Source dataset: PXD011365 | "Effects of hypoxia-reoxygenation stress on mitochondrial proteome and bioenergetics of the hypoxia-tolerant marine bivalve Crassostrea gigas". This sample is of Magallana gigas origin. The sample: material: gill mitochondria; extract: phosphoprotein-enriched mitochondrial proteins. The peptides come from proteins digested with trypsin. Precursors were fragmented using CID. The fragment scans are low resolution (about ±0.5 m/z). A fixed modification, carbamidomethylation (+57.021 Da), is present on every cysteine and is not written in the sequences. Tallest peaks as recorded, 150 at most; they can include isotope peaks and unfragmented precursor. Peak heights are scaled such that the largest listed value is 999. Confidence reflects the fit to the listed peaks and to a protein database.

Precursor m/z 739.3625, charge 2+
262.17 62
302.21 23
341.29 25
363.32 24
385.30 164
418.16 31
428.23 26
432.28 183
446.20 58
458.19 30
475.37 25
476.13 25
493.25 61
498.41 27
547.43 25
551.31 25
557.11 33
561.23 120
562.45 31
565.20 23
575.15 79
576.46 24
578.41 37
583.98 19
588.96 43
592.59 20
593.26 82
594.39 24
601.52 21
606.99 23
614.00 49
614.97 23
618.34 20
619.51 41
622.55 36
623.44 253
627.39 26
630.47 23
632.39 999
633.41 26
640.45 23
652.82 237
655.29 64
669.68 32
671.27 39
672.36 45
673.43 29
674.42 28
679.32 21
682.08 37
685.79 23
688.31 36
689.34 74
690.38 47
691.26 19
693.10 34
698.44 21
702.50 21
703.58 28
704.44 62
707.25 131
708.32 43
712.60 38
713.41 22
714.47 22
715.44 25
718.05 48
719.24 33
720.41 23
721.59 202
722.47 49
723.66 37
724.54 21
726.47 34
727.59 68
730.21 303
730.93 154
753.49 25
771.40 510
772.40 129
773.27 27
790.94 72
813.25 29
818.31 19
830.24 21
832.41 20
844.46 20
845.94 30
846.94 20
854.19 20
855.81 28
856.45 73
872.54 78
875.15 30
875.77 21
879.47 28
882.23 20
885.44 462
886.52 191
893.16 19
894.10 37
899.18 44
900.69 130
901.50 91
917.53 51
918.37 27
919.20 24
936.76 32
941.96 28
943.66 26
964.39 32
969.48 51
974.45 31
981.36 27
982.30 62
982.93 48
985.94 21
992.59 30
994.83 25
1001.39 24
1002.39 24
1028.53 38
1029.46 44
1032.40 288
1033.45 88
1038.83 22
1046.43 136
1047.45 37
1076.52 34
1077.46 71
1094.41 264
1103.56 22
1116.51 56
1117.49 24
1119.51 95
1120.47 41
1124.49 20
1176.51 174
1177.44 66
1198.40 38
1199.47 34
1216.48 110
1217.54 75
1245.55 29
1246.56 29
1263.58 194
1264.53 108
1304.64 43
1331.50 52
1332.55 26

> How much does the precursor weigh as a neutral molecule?
Subtract 1.00728 from the m/z and multiply the result by 2: 1476.710 Da.

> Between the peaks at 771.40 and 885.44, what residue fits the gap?
Peak-to-peak difference 114.04; matches asparagine (N), residue mass 114.04.

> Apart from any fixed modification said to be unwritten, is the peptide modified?
None.

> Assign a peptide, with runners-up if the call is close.
DVSGSFNPLEGLDK (99%)

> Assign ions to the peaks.
632.39 y12++
771.40 y7
885.44 y8
730.21 p-H2O++
1032.40 y9
623.44 y12-H2O++
1263.58 y12
886.52 y8 isotope
432.28 y4
1176.51 y11
1046.43 b10
707.25 b7
772.40 y7 isotope
561.23 y5
1216.48 b12
1264.53 y12 isotope
1119.51 y10
1033.45 y9 isotope
593.26 b6
575.15 b6-H2O
1217.54 b12 isotope
689.34 b7-H2O
1177.44 y11 isotope
262.17 y2
446.20 b5
1331.50 b13
708.32 b7 isotope
1120.47 y10 isotope
1047.45 b10 isotope
418.16 a5
1245.55 y12-H2O
1332.55 b13 isotope
594.39 b6 isotope
565.20 a6

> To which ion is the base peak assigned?
The ion observed at m/z 632.39 is y12++. It represents the last 12 residues (SGSFNPLEGLDK), charge 2+.

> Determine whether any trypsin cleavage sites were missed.
No, none.

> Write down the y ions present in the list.
y2, y4, y5, y7, y8, y9, y10, y11 and y12.